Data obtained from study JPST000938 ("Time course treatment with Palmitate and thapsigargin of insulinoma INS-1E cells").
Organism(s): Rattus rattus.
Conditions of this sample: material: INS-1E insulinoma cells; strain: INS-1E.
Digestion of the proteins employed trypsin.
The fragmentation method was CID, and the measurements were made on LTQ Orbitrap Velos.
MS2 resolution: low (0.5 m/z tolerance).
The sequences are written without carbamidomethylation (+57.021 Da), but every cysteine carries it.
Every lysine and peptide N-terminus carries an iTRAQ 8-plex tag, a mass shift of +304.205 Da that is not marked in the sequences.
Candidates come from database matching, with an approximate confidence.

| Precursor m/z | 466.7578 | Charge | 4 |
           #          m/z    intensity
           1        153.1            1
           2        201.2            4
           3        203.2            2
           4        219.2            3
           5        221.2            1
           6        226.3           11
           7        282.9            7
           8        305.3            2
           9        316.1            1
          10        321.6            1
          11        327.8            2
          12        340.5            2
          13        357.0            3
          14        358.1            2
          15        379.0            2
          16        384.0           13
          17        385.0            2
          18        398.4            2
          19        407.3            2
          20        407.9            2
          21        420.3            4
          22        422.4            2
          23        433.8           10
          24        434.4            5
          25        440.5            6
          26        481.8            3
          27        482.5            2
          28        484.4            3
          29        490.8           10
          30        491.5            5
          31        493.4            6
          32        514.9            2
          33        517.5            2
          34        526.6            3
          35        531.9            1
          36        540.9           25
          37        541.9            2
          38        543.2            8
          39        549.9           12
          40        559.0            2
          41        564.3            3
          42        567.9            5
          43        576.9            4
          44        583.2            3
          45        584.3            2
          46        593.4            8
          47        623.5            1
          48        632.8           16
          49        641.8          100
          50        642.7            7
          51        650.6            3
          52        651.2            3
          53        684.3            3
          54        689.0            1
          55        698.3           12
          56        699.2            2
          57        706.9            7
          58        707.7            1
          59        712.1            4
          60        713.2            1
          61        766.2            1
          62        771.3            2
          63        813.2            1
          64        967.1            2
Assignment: DYETATLSDIK
Confidence: 0.99
Modifications: only the fixed ones
Molecular formula: C68[13C]14H134N18[15N]2O28
Share of listed intensity explained: 68%
Cleavages seen: 10 of 10
Observed mass: 1863.002 Da
Residues the ladder does not order: none
Assigned peaks:
y1^2+ 226.3
y2 564.3
y4^2+ 384.0
y5^2+ 440.5
y6^2+ 490.8
y7^2+ 526.6
y8^2+ 576.9
b1 420.3
b2 583.2
b6^2+ 493.4
b7^2+ 549.9
b8^2+ 593.4
b5-H2O^2+ 433.8
b6-H2O^2+ 484.4
b7-H2O^2+ 540.9
b10-H2O^2+ 698.3
a3 684.3
y9-H2O^2+ or y9-NH3^2+ 632.8
y9^2+ or b9-H2O^2+ 641.8